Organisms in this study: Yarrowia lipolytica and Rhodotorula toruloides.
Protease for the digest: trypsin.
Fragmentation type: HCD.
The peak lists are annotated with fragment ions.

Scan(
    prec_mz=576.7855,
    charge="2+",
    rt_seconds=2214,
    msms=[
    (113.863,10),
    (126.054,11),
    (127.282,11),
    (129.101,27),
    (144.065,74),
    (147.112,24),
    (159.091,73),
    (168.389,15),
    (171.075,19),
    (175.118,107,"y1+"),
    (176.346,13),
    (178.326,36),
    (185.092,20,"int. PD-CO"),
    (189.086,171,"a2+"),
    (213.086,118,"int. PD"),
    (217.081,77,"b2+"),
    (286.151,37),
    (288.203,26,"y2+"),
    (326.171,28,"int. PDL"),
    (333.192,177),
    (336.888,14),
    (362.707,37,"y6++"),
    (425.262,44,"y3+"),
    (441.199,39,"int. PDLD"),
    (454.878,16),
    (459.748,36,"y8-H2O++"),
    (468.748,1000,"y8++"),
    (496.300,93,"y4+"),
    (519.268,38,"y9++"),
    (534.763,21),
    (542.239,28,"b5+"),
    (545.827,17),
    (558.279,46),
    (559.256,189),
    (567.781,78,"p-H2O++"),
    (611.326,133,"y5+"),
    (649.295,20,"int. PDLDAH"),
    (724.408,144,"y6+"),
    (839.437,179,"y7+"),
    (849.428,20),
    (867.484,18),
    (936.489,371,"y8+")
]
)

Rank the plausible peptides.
{"DTPDLDAHIR": 0.99}